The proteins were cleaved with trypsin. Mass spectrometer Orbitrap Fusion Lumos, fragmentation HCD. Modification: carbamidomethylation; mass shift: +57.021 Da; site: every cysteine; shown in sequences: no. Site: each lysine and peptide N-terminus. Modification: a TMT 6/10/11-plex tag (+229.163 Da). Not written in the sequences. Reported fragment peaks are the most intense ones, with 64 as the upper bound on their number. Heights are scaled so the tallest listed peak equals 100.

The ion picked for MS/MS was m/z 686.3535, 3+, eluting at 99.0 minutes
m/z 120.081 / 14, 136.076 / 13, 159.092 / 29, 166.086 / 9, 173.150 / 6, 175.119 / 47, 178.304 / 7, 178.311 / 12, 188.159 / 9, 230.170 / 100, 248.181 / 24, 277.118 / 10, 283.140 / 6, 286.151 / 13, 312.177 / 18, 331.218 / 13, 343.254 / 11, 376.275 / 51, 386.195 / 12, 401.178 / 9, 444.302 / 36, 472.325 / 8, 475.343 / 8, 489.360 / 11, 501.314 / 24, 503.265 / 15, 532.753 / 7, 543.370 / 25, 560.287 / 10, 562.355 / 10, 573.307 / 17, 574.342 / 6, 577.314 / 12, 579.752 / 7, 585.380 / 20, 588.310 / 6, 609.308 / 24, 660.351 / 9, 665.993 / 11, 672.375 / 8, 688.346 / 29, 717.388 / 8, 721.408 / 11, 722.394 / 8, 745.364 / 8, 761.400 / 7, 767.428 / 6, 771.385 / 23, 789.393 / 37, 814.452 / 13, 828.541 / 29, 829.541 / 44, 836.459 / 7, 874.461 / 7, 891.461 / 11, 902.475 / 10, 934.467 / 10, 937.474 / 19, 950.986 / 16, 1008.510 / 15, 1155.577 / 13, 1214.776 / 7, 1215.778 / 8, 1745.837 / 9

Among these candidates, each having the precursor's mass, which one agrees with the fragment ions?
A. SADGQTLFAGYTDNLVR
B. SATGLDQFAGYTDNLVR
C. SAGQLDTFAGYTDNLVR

SADGQTLFAGYTDNLVR, listed as A.

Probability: 0.99
Fragment ions: [(120.081, "imm(F)"), (136.076, "imm(Y)"), (175.119, "y1"), (230.170, "intact tag"), (501.314, "y4"), (503.265, "b3"), (560.287, "b4"), (660.351, "a5"), (688.346, "b5"), (717.388, "y6"), (761.400, "a6"), (771.385, "b6-H2O"), (789.393, "b6"), (902.475, "b7"), (937.474, "y8"), (1008.510, "y9"), (1155.577, "y10")]